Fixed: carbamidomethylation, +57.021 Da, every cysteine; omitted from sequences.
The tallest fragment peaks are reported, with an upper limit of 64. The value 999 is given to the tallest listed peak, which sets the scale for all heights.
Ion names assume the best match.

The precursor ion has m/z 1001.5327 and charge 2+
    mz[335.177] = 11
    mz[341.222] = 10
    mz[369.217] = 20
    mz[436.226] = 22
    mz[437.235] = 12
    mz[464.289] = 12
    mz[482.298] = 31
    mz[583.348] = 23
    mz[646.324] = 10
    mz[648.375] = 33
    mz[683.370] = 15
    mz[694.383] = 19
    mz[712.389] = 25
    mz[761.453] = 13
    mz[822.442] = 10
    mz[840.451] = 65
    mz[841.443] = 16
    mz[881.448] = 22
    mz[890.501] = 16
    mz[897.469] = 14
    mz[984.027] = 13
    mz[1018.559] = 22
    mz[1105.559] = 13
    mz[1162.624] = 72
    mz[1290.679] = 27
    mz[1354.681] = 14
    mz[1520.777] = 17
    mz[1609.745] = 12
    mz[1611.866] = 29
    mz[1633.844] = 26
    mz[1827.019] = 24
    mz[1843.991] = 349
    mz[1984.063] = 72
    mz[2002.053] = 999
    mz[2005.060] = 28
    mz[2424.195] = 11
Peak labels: 335.18 = y3, 341.22 = a4, 369.22 = b4, 436.23 = y4, 464.29 = b5-18, 482.30 = b5, 583.35 = b6, 648.38 = y6, 694.38 = b7-18, 712.39 = b7, 761.45 = y7, 822.44 = b8-18, 840.45 = b8, 890.50 = y8, 897.47 = b9, 1018.56 = y10, 1162.62 = y12, 1290.68 = y13, 1354.68 = b14, 1520.78 = y15, 1633.84 = y16, 1843.99 = y18, 2002.05 = prec
Proposed sequence: SAPLLTEQGSGAEILVTGMK
Certainty: 99%
Formula: C86H148N22O30S
Share of listed intensity explained: 87%
Bonds covered: 13 of 19
Organism: Phytophthora nicotianae
Peptide ends: one end was not made by the enzyme

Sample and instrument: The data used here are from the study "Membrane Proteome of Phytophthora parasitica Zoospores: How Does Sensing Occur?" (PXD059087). Sample source (organism): Phytophthora nicotianae. Conditions of this sample: material: zoospore flagella membrane fraction; time: zoospore stage; medium: V8 liquid medium, then 2% water agar for 7 days, zoospores released in water; extract: membrane-enriched (Mem-PER), SDS-PAGE gel band in-gel tryptic digest. Proteins were cut into peptides with trypsin. The instrument was timsTOF Pro.